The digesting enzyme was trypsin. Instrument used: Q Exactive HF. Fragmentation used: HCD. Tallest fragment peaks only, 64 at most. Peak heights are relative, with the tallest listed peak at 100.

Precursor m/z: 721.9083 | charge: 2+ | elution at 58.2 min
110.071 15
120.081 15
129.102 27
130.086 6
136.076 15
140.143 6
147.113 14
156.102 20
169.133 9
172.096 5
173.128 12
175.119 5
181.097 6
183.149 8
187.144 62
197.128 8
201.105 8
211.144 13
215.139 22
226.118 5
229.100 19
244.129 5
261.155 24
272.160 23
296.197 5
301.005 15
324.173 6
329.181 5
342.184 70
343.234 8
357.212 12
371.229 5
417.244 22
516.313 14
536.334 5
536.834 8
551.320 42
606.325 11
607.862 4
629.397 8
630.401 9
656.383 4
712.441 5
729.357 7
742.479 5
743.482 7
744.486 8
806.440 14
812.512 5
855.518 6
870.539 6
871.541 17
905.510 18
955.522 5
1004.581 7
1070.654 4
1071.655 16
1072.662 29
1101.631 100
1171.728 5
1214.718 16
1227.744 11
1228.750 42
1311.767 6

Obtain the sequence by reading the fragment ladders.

Neutral mass 1441.802 Da (precursor m/z 721.9083, 2+).

The y series is read from the C-terminus and starts from water plus a proton (19.018):
y1 147.113: +128.095 = K
y(n) 606.325: +459.212 = an unassigned stretch
y(n) 806.440: +200.115 = a mass that would fit L/I + S, or T + V
y(n) 905.510: +99.070 = V
y(n) 1004.581: +99.071 = V
y(n) 1101.631: +97.050 = P
y(n) 1214.718: +113.087 = L/I
y(n) 1311.767: +97.049 = P
Final y -> MH+: 131.04 = M

b ladder (N-terminus first), start = proton (1.007):
b2 229.100: +228.093 = a mass that would fit D + L/I, or E + V, or M + P, or N + N
b3 342.184: +113.084 = L/I

Putting the steps together: MPLPVV{200.115}{459.212}K. This is not a full sequence. L stands for leucine or isoleucine, which have the same mass.

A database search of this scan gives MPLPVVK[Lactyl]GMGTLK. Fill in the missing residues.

K[Lactyl] accounts for the 200.115 gap (calc. 200.116).
GMGTL accounts for the 459.212 gap (calc. 459.215).
Whole peptide: calculated 1441.804 Da, measured 1441.802.

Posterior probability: 90%
Assignments:
* 129.102 = y1-H2O
* 130.086 = y1-NH3
* 147.113 = y1
* 201.105 = a2
* 229.100 = b2
* 272.160 = GTL internal
* 296.197 = PVV internal
* 324.173 = b3-H2O
* 342.184 = b3
* 343.234 = y3-H2O
* 357.212 = VK[Lactyl]G internal
* 551.320 = y10++
* 606.325 = y6
* 607.862 = y11++
* 656.383 = y12++
* 806.440 = y7
* 905.510 = y8
* 1004.581 = y9
* 1101.631 = y10
* 1214.718 = y11
* 1311.767 = y12